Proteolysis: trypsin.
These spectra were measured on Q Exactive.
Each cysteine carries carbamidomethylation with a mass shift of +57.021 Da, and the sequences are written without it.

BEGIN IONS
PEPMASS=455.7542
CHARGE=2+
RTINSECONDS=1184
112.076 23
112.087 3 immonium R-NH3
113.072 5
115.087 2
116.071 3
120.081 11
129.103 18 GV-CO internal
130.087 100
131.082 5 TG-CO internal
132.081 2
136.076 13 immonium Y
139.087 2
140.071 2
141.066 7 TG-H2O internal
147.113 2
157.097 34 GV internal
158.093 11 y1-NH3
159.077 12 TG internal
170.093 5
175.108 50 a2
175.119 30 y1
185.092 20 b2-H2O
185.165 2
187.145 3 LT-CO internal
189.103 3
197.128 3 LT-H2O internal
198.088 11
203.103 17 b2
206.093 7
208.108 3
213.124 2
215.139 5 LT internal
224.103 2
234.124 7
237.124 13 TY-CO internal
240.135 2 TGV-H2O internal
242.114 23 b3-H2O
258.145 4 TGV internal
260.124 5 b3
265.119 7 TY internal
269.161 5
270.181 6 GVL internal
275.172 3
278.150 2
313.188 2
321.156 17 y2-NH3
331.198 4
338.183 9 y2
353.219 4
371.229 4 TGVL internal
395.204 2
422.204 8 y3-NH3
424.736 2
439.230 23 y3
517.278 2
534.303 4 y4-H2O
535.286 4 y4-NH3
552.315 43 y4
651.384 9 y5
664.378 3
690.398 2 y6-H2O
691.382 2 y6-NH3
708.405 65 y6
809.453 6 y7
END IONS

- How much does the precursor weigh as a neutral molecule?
  That works out to 909.494 Da: (m/z − 1.00728) × 2.

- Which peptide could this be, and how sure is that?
  TTGVLTYR (prob. 99%)